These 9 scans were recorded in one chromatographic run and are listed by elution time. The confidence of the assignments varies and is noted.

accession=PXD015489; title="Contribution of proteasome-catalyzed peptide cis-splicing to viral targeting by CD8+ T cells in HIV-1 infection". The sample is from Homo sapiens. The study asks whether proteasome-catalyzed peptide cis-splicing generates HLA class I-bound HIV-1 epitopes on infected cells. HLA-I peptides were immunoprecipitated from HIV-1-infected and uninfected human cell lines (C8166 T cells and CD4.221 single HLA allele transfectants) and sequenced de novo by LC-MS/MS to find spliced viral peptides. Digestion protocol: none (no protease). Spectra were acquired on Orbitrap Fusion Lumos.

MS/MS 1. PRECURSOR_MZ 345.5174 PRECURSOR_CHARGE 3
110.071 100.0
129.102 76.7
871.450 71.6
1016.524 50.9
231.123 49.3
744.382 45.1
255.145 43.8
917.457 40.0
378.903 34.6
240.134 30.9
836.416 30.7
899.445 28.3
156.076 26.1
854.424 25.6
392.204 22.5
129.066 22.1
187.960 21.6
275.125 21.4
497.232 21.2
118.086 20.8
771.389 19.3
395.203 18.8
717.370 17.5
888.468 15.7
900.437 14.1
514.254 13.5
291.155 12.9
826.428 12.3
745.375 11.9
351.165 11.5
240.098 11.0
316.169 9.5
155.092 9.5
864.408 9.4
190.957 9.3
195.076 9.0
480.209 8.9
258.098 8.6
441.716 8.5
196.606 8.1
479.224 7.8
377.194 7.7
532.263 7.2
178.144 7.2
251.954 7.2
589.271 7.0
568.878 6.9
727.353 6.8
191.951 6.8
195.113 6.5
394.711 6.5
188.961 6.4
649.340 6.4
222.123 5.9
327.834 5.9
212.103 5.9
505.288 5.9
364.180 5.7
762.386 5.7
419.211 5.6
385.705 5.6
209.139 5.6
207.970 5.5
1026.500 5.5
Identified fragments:
y1 +V	118.09
y2 +H	255.15
y3 +H	392.20
y3^2+	196.61
y5 +EK	649.34
b7	917.46
y5-H2O^2+	316.17
y7-H2O	888.47
b2-H2O	240.10
b4-H2O	497.23
b6-H2O	762.39
b7-H2O	899.45
b7-NH3	900.44
int. EKH-H2O	377.19
int. EKH	395.20
int. EKHH	532.26
imm(H)	110.07
Suggested sequence: QEKEKHHV (confidence 85%)
Mods: none
Precursor mass error: -0.1 ppm
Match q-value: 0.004
Protein's organism: Homo sapiens

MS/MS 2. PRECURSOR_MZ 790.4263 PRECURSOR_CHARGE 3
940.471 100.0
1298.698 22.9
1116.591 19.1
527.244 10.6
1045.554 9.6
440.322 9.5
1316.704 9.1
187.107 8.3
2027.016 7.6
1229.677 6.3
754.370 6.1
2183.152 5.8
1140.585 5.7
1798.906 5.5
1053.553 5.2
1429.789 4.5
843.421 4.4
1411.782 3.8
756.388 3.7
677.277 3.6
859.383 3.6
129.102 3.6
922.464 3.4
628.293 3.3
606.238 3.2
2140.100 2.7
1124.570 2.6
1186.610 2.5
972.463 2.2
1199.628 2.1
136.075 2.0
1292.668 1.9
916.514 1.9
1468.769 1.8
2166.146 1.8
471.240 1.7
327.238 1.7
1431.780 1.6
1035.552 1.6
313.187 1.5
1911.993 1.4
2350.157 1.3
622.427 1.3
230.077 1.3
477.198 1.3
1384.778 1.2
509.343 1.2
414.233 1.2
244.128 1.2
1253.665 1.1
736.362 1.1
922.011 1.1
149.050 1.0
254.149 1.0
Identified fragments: -
Suggested sequence: unassigned

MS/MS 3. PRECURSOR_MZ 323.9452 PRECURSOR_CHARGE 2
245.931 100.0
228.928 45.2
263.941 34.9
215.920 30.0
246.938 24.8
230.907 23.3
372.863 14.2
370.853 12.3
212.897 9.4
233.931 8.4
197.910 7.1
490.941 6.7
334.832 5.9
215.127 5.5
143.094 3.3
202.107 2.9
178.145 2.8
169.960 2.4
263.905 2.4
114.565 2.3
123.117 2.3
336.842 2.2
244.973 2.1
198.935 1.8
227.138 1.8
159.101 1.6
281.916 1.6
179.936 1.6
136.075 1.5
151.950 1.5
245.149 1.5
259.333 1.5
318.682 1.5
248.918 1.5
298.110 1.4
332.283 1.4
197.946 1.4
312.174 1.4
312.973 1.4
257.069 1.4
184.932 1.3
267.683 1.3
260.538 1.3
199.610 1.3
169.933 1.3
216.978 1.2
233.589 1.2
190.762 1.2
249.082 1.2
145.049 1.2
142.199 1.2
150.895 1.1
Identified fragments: -
Suggested sequence: not identified

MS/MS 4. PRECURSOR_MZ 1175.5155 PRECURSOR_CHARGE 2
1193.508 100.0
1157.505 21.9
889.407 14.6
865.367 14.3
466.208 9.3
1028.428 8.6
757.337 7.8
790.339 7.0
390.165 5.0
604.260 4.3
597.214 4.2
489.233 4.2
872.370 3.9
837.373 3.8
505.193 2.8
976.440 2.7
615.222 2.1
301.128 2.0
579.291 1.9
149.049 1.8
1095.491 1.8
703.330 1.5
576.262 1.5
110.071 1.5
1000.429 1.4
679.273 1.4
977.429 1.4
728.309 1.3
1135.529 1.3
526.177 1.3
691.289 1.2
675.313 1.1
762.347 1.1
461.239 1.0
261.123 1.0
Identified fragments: -
Suggested sequence: not identified

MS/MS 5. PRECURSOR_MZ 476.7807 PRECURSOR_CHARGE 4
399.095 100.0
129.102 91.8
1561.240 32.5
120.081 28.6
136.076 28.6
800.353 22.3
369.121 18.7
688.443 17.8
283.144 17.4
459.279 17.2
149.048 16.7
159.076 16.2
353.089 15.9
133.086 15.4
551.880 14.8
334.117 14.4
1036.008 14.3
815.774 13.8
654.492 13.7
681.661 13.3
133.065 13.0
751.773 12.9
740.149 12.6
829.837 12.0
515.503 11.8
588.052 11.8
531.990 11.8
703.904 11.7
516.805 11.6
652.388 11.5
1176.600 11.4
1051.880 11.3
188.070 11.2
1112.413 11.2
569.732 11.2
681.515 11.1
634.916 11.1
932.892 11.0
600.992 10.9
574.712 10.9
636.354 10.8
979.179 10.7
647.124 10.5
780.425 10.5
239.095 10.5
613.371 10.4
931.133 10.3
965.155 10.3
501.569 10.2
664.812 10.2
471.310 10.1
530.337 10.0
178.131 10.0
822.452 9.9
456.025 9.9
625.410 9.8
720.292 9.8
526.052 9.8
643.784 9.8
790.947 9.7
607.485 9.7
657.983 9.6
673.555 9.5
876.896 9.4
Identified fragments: -
Suggested sequence: no confident match

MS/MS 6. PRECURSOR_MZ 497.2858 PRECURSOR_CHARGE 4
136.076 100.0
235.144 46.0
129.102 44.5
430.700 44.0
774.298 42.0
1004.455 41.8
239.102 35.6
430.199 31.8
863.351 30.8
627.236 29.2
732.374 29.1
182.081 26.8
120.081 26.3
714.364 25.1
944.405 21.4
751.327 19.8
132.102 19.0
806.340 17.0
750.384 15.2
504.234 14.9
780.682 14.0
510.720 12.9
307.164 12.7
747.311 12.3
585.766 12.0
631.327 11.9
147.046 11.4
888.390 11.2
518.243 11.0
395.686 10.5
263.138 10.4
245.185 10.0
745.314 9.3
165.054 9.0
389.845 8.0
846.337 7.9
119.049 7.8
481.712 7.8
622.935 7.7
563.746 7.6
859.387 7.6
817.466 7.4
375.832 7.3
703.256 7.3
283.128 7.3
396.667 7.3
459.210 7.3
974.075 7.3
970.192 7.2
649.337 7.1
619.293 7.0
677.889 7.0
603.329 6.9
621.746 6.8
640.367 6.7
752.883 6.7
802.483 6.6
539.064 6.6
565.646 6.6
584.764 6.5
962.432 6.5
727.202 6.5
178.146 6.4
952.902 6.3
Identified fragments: -
Suggested sequence: no peptide assigned

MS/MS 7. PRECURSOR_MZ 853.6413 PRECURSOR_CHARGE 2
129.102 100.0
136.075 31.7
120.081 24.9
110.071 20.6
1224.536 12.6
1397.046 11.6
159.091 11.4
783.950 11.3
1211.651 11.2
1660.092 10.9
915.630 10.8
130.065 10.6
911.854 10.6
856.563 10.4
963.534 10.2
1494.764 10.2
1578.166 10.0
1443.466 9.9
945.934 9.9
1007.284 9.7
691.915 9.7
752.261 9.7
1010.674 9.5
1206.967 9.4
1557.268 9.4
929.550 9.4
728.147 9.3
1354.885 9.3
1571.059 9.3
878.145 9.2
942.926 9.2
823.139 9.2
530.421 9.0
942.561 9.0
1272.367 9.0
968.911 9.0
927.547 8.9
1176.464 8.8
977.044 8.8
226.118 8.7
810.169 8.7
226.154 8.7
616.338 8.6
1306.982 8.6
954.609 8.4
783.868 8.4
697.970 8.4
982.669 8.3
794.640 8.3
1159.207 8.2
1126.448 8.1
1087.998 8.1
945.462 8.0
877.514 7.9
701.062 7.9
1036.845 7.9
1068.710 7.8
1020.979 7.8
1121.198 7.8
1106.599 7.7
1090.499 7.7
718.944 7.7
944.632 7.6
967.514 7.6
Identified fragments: -
Suggested sequence: no reliable match

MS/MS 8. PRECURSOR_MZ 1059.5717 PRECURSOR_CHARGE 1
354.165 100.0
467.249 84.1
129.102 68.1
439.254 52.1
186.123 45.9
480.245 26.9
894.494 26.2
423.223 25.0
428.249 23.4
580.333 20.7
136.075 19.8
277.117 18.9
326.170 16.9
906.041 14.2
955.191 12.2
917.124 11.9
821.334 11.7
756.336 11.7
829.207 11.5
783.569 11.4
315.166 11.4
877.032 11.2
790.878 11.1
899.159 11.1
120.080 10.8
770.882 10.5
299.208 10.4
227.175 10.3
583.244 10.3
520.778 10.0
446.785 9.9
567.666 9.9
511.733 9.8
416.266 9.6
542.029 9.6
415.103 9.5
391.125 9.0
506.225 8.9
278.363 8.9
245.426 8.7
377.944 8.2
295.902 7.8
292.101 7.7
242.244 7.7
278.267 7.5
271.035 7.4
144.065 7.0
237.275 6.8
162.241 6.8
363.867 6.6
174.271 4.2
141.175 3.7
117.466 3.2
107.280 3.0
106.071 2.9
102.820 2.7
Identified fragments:
y3 +KEF	423.22
y4 +G	480.25
b3 +[Gln->pyro-Glu]-QEL	354.17
b4 +L	467.25
b5 +L	580.33
b8 +GKE	894.49
y2-H2O	277.12
a3	326.17
a4	439.25
int. LGK	299.21
int. GKE	315.17
int. LGKE	428.25
imm(F)	120.08
Suggested sequence: [Gln->pyro-Glu]-QELLLGKEF (confidence 90%)
Mods: cyclisation to pyroglutamate on the N-terminus
Precursor mass error: -0.4 ppm
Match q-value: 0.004
Protein's organism: Homo sapiens

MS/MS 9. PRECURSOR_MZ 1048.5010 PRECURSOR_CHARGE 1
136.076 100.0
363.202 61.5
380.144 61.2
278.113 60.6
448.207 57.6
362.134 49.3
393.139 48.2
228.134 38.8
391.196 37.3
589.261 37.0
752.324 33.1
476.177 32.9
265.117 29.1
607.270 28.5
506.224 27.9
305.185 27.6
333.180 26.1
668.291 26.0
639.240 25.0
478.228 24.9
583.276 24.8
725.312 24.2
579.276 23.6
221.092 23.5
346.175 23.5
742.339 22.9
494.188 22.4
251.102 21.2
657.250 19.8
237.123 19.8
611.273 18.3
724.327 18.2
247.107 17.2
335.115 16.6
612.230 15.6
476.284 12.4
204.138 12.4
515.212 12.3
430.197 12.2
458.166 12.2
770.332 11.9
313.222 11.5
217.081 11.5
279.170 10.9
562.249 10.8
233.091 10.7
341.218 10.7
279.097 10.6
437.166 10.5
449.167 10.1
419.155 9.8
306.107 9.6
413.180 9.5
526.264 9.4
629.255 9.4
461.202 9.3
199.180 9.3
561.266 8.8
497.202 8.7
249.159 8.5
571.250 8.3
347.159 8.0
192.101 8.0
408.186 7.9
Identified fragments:
y2 +IF	279.17
b2 +YT	265.12
b3 +D	380.14
b6 +YGG	657.25
b7 +L	770.33
b6-H2O	639.24
b7-H2O	752.32
a2	237.12
a6	629.26
a7	742.34
int. GGL	228.13
int. YGG	278.11
int. GGLI	341.22
int. YGGL	391.20
int. DYGG	393.14
int. TDYG	437.17
imm(Y)	136.08
Suggested sequence: YTDYGGLIF (confidence 90%)
Mods: none
Precursor mass error: +2.3 ppm
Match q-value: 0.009
Protein's organism: Homo sapiens